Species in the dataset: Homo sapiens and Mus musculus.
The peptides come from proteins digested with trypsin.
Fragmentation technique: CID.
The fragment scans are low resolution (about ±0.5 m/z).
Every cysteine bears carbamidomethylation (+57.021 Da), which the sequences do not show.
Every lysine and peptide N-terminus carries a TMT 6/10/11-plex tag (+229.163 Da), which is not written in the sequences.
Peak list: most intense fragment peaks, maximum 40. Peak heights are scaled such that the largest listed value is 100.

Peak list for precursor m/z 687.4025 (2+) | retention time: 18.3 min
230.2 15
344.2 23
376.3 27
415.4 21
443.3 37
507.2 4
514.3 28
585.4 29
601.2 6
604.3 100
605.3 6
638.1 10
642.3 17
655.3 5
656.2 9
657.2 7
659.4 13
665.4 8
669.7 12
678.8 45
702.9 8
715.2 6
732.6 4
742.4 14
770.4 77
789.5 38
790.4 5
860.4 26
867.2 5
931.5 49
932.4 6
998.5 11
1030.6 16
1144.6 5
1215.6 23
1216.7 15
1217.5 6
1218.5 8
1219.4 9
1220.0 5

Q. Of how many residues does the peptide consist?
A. Length: 9 residues.

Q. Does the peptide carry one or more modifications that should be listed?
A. No, nothing to report.

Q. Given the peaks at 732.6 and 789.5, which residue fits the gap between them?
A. The step is 56.9; glycine (G) has residue mass 57.0 and matches it.

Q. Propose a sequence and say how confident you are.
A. NVAAGQPMK (confident, 99%)

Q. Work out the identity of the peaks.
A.
344.2	b1
376.3	y1
415.4	a2
443.3	b2
514.3	b3
585.4	b4
604.3	y3
605.3	y3 M+1
642.3	b5
678.8	prec-H2O++
732.6	y4
770.4	b6
789.5	y5
790.4	y5 M+1
860.4	y6
931.5	y7
932.4	y7 M+1
998.5	b8
1030.6	y8

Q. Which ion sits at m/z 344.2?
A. m/z 344.2 is due to b1, that is, the first residue (N), charge 1+.

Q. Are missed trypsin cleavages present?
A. Zero.

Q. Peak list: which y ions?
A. y1, y3, y4, y5, y6, y7 and y8.

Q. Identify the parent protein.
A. Ribosome quality control complex subunit NEMF (Nemf, Q8CCP0, Mus musculus), residues 850 to 858.